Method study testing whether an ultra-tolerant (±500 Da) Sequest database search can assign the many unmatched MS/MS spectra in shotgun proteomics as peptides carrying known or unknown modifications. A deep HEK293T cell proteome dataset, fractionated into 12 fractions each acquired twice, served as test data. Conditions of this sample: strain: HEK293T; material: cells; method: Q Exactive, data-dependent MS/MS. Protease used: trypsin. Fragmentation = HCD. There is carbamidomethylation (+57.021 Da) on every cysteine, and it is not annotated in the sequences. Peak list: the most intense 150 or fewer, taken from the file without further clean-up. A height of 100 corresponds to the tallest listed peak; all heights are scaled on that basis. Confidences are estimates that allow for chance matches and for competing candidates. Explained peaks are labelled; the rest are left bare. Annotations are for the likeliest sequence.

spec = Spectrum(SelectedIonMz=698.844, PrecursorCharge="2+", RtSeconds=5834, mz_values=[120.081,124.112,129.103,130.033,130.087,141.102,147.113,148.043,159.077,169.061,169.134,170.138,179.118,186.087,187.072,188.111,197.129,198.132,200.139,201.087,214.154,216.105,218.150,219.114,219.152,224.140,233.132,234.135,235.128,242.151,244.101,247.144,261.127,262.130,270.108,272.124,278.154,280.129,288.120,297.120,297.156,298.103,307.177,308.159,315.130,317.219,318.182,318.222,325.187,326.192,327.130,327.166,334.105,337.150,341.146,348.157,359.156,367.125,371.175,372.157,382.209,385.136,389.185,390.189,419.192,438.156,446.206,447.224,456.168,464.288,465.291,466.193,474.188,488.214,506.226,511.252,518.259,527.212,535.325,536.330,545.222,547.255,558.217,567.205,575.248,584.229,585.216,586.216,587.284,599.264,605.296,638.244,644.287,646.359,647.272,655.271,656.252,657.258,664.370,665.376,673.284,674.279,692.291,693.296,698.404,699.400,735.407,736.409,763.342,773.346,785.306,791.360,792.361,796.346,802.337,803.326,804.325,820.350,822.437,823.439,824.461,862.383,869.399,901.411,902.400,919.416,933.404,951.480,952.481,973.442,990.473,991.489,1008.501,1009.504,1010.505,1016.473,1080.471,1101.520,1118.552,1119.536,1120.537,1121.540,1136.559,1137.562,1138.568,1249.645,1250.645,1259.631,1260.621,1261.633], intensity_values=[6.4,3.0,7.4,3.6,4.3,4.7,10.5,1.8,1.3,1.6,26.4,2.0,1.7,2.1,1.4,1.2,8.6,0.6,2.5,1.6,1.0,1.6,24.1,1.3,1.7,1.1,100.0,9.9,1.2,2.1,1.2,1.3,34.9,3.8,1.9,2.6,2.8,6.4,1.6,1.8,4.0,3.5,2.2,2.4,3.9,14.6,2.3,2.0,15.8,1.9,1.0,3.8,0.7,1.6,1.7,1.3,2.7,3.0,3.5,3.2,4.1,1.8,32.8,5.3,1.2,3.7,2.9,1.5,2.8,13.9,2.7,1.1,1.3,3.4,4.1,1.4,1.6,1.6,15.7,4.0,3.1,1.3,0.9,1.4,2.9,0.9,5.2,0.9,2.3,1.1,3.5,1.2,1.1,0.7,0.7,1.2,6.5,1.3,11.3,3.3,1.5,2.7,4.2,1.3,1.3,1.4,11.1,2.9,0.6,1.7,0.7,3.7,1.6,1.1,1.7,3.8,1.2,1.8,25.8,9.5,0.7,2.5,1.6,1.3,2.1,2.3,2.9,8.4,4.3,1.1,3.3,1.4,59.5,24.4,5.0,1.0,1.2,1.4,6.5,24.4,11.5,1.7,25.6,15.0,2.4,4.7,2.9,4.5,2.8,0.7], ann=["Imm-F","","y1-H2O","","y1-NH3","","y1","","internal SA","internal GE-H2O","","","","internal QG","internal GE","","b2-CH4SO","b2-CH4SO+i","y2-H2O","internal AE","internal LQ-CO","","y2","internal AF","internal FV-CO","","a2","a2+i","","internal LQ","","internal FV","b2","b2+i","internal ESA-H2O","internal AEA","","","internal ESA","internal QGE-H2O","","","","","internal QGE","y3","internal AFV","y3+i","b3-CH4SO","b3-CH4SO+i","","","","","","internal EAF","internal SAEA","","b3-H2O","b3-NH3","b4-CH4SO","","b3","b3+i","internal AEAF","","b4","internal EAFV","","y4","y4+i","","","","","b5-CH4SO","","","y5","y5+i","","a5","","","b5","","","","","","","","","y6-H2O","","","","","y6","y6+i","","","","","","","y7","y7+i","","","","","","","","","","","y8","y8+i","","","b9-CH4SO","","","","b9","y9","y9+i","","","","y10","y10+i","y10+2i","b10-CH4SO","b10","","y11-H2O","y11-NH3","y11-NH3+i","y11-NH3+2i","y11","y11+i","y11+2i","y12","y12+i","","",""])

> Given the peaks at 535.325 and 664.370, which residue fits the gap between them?
Taking the difference yields 129.045, in agreement with glutamate (E), residue mass 129.043.

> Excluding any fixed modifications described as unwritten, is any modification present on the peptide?
Yes; oxidation on M1.

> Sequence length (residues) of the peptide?
The peptide is 13 residues long.

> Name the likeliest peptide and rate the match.
M(ox)LQGESAEAFVAK
Confidence: 0.99